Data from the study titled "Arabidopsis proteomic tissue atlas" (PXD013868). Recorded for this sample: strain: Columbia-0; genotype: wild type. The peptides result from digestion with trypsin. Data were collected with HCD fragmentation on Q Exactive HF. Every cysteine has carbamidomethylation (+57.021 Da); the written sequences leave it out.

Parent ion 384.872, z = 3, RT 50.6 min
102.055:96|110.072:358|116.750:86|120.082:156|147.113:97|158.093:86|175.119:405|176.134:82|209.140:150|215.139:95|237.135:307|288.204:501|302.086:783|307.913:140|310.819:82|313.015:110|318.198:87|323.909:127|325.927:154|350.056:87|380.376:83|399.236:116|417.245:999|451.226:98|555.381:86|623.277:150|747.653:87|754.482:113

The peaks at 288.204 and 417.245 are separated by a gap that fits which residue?
The spacing comes out at 129.041. That corresponds to glutamate (E), residue mass 129.043.

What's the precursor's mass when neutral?
From (m/z − 1.00728) × 3 we get 1151.594 Da.

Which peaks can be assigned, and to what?
175.12 y1, 288.20 y2, 417.25 y3, 237.14 b2, 451.23 b4, 623.28 b6, 158.09 y1-17, 399.24 y3-18, 318.20 b3-18, 209.14 a2, 102.06 imm E, 110.07 imm H

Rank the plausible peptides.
{"HVVDDGLELR": "confident"}

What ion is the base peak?
The peak at m/z 417.245 comes from y3, that is, the last 3 residues (ELR), charge 1+.